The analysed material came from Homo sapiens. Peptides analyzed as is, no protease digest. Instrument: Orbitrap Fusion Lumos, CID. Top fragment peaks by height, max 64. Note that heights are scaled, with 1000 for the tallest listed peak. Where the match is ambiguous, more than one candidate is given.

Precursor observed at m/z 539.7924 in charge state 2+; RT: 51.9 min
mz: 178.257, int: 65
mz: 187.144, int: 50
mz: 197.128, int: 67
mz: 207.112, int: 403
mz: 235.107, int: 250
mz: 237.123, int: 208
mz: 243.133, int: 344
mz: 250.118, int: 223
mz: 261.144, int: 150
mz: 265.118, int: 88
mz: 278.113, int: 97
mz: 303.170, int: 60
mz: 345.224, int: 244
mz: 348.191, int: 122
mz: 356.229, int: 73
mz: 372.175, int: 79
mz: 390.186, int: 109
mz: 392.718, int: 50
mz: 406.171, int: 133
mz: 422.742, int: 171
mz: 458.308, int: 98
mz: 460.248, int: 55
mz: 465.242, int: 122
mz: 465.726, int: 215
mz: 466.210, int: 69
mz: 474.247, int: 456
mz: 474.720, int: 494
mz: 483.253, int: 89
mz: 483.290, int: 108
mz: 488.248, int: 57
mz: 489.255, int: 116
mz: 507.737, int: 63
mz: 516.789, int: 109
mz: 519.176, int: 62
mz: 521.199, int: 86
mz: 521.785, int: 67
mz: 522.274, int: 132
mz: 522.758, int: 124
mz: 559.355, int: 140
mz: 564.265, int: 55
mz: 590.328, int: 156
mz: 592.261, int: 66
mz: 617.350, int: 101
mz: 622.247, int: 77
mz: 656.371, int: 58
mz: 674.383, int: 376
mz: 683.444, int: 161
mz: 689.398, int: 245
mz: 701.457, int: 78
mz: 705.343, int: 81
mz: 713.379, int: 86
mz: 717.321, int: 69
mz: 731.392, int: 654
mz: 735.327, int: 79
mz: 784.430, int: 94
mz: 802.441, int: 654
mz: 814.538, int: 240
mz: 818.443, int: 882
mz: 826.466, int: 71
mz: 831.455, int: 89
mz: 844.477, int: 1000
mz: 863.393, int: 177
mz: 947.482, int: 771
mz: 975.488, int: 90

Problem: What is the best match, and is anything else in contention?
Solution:
#1 AYINKVEEL [99%]

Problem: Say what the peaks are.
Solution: 207.112 [a2+]; 235.107 [b2+]; 243.133 [y2-H2O+]; 261.144 [y2+]; 348.191 [b3+]; 356.229 [internal INK]; 372.175 [y3-H2O+]; 390.186 [y3+]; 422.742 [y7++]; 465.242 [b8-H2O++]; 465.726 [b8-NH3++]; 474.247 [b8++]; 489.255 [y4+]; 590.328 [b5+]; 617.350 [y5+]; 689.398 [b6+]; 713.379 [y6-H2O+]; 731.392 [y6+]; 818.443 [b7+]; 826.466 [y7-H2O+]; 844.477 [y7+]; 947.482 [b8+]
Looks chimeric with: NYQDTIGRL, charge 2, m/z 540.28; its peaks: 278.113 [b2+]; 345.224 [y3+]; 406.171 [b3+]; 458.308 [y4+]; 521.199 [b4+]; 559.355 [y5+]; 622.247 [b5+]; 674.383 [y6+]; 735.327 [b6+]; 802.441 [y7+]